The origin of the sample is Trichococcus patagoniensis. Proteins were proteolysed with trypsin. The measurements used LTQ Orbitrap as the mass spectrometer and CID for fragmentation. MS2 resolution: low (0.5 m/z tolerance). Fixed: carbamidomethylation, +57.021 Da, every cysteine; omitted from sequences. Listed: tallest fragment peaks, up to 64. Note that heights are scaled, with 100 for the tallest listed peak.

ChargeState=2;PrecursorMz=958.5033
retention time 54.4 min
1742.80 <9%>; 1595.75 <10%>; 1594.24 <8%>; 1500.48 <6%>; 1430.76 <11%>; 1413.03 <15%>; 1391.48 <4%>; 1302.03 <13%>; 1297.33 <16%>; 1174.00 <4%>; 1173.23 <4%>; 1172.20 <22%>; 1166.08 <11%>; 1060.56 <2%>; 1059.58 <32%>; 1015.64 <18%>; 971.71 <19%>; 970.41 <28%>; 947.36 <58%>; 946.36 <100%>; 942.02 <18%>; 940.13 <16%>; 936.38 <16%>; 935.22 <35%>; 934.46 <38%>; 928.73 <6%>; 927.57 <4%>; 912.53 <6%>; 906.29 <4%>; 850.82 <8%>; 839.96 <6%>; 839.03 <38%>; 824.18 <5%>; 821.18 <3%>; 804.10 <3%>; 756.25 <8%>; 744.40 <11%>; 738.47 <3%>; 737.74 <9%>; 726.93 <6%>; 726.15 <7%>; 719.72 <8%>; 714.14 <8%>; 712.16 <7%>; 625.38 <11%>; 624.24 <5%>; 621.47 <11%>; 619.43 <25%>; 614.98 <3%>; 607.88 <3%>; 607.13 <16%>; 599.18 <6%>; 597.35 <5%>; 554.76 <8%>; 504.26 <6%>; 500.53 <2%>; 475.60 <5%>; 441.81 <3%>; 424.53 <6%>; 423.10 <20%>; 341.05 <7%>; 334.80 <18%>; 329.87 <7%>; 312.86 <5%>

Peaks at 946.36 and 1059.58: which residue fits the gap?
The residue mass of leucine or isoleucine (L/I) is 113.08, which matches the gap of 113.22.

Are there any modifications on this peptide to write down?
None.

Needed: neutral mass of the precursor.
Neutral mass: 1914.992 Da; formula: (m/z − 1.00728) × 2.

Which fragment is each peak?
504.26: y4
597.35: b6-H2O
619.43: y5
744.40: b7
946.36: y8
947.36: y8 iso1
970.41: b9
1059.58: y9
1060.56: y9 iso1
1595.75: b15-NH3 or y14-H2O

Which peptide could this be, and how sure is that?
- SQSLAQELLPVMDSLER | high